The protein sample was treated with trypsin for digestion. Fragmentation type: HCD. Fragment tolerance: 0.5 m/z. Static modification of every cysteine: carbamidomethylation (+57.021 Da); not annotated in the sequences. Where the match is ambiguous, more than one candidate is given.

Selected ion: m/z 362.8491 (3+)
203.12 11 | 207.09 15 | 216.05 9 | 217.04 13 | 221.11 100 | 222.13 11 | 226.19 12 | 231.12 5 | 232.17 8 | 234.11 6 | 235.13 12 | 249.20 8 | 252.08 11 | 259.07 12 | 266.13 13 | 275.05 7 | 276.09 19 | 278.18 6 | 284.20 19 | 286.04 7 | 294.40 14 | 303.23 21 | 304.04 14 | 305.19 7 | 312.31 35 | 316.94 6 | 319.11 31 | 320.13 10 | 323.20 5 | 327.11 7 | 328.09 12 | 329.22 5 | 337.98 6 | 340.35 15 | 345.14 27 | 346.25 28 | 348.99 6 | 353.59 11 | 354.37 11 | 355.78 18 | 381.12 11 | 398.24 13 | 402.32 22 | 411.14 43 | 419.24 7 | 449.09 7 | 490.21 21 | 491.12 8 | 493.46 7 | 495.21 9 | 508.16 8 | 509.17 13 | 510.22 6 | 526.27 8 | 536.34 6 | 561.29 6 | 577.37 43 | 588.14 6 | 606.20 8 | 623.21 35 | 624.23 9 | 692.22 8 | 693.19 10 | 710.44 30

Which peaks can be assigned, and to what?
221.11 -> a2, 312.31 -> y5^2+, 623.21 -> y5, 710.44 -> y6, 345.14 -> b6^2+, 402.32 -> b7^2+, 284.20 -> y2, 355.78 -> y6^2+, 398.24 -> y3, 624.23 -> y5 M+1, 249.20 -> b2, 526.27 -> y4, 493.46 -> y8^2+, 561.29 -> b5, 231.12 -> b2-H2O

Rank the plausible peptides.
TFQSPQNHK [near certain]

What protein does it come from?
Glutamate synthase [NADPH] large chain (gltA, P39812), residues 1208 to 1216.